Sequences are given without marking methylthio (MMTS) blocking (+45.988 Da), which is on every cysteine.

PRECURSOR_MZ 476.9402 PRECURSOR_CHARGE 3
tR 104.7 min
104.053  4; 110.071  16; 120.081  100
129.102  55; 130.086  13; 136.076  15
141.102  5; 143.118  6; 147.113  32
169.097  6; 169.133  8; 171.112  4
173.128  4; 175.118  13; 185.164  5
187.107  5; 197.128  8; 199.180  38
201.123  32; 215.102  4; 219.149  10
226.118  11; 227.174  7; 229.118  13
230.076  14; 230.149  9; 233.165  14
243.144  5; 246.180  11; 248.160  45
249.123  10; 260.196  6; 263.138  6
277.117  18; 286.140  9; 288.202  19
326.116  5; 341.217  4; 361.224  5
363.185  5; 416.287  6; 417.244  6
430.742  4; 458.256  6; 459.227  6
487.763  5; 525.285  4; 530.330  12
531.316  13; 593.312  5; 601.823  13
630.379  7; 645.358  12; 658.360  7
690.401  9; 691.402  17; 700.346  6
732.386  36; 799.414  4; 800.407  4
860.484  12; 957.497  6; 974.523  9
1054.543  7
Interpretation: LLDLNKSDLEIR
Estimated confidence: 99%
Mods: none
Formula: C62H109N17O21
Calculated monoisotopic mass: 1427.7984 Da
Intensity explained: 25%
Backbone bonds with an ion: 10 of 11
Protein: RNA polymerase-associated protein CTR9 (CTR9, P89105)
Ions assigned: 199.180 a_2+; 732.386 y_6+; 288.202 y_2+; 601.823 y_10++; 175.118 y_1+; 645.358 y_5+; 860.484 y_7+; 530.330 y_4+; 974.523 y_8+; 658.360 y_11++; 227.174 b_2+; 417.244 y_3+; 957.497 y_8-NH3+; 487.763 y_8++; 593.312 y_10-NH3++; 430.742 y_7++

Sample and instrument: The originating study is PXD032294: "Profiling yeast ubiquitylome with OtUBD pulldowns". Sample species: Saccharomyces cerevisiae. Experimental condition: material: whole cell lysate, affinity pulldown eluate; medium: YPD; time: mid-exponential phase. Digestion: trypsin. Tandem mass spectra were obtained on Q Exactive.